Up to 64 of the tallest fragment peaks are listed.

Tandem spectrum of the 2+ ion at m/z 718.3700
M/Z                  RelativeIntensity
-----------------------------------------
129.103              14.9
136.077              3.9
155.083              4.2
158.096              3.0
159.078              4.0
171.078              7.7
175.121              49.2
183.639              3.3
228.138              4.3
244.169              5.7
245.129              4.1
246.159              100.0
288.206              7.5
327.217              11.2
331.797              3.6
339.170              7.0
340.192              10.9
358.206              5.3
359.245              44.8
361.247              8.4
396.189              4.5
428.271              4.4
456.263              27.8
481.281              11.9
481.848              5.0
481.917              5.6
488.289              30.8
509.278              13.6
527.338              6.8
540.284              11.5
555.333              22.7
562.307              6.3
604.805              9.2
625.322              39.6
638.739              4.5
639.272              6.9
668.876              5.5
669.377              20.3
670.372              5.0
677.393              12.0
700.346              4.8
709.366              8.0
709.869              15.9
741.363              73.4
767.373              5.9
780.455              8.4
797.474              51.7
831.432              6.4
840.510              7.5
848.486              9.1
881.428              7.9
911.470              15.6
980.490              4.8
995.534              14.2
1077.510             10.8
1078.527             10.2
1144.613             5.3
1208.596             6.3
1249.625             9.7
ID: RGLEVNKC(triox)EIAR
How sure: very likely, 90%
PTMs: trioxidation on C8
Precursor mass error: +0.4 ppm
What each peak is: y1 at 175.121, y2 at 246.159, y3 at 359.245, y4 at 488.289, y6 at 767.373, y7 at 881.428, y8 at 980.490, b3 at 327.217, b4 at 456.263, b5 at 555.333, b6 at 669.377, b7 at 797.474, b9 at 1077.510, y1-NH3 at 158.096, b7-NH3 at 780.455, a5 at 527.338, prec-H2O^2 at 709.366, prec-NH3^2 at 709.869

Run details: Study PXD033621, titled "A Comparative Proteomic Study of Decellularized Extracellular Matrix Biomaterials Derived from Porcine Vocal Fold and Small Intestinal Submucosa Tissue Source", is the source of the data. The sample is from Sus scrofa. Conditions of this sample: material: small intestinal submucosa; treatment: decellularized (commercial). Digested with trypsin. For these measurements the instrument was Orbitrap Fusion.